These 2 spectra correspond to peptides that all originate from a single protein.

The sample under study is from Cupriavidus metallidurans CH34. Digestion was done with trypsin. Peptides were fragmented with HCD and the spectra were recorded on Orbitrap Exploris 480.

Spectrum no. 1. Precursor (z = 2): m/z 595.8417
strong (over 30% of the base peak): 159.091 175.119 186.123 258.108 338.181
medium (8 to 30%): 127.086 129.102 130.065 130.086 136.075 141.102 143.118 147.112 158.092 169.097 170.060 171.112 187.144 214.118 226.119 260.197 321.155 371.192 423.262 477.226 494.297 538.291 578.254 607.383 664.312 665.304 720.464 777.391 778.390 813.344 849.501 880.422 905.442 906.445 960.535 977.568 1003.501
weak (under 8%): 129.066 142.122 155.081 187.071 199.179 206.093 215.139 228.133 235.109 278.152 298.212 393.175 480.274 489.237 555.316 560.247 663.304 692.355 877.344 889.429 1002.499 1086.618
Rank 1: NVQELIAYIK
Conf.: near certain
Alternatives: none in contention
Peak labels:
| m/z | ion |
|---|---|
| 129.102 | y1-H2O+ |
| 130.086 | y1-NH3+ |
| 136.075 | immonium Y |
| 147.112 | y1+ |
| 186.123 | a2+ |
| 214.118 | b2+ |
| 260.197 | y2+ |
| 298.212 | internal LIA |
| 371.192 | internal QEL |
| 423.262 | y3+ |
| 480.274 | y8-H2O++ |
| 494.297 | y4+ |
| 607.383 | y5+ |
| 720.464 | y6+ |
| 849.501 | y7+ |
| 960.535 | y8-NH3+ |
| 977.568 | y8+ |

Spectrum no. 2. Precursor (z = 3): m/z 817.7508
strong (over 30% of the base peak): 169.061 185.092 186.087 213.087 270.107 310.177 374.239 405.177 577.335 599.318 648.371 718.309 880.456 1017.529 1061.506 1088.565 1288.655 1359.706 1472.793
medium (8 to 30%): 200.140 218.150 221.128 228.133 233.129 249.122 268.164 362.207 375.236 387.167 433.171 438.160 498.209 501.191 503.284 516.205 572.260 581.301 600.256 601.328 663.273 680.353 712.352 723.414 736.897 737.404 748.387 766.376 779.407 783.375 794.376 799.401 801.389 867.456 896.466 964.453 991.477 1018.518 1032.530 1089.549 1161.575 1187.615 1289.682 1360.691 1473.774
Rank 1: ANPDGYTFLLATVAHTMAPGIYK
Conf.: near certain
Alternatives: none in contention
Peak labels:
| m/z | ion |
|---|---|
| 169.061 | b2-NH3+ |
| 186.087 | b2+ |
| 268.164 | internal PGI |
| 270.107 | internal PDG |
| 310.177 | y2+ |
| 362.207 | internal TFL |
| 433.171 | internal PDGY |
| 438.160 | b5-NH3+ |
| 577.335 | y5+ |
| 648.371 | y6+ |
| 680.353 | y13++ |
| 736.897 | y14++ |
| 737.404 | y14++ isotope |
| 779.407 | y7+ |
| 880.456 | y8+ |
| 1017.529 | y9+ |
| 1018.518 | y19-H2O++ |
| 1088.565 | y10+ |
| 1187.615 | y11+ |
| 1288.655 | y12+ |
| 1359.706 | y13+ |
| 1472.793 | y14+ |
Likely co-fragmented peptide: TAPIDFYFDFSSPYGYFASTR, charge 3, m/z 818.04; its peaks: y5+ 581.301, y7+ 801.389, y8+ 964.453, y9+ 1061.506

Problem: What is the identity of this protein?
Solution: Extra-cytoplasmic solute receptor protein (bug, Q1LCI9).

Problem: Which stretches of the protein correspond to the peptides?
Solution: ANPDGYTFLLATVAHTMAPGIYK (91-113), NVQELIAYIK (146-155).

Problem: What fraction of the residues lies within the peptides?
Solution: The peptides cover 33 of the 331 residues, i.e. 10%.